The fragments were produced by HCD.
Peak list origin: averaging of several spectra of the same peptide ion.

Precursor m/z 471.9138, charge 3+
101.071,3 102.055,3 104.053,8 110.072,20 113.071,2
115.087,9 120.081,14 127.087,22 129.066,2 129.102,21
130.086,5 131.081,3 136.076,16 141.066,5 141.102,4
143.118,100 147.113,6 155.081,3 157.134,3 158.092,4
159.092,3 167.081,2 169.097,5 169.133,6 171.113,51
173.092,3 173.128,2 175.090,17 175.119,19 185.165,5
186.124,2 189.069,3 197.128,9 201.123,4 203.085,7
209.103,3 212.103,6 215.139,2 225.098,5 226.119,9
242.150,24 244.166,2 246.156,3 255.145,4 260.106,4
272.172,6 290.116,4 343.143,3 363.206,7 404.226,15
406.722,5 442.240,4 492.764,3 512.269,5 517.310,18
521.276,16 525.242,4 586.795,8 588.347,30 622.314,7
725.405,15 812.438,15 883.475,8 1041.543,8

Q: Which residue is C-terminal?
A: R = arginine.

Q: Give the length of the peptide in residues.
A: 15 residues long.

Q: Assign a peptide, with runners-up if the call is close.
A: GLAMGTASHALGTAR
Probability: 99%

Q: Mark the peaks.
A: immonium M (104.053); immonium H (110.072); a2 (143.118); int. TA-H2O (155.081); y1-NH3 (158.092); b2 (171.113); int. TA (173.092); int. AM-CO (175.090); y1 (175.119); int. MG (189.069); int. AM (203.085); int. HA (209.103); int. SH (225.098); b3 (242.150); y2 (246.156); int. AMG (260.106); int. MGT (290.116); y7++ (363.206); y4 (404.226); y8++ (406.722); y9++ (442.240); y10++ (492.764); y11-H2O++ (512.269); y5 (517.310); y11++ (521.276); y12++ (586.795); y6 (588.347); y13++ (622.314); y7 (725.405); y8 (812.438); y9 (883.475); y11 (1041.543)

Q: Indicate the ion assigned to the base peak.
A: The peak at m/z 143.118 is assigned to a2, which represents the first 2 residues (GL), charge 1+, minus CO.

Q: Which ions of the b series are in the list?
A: b2 and b3.

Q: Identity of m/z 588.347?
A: m/z 588.347 is assigned as y6, that is, the last 6 residues (ALGTAR), charge 1+.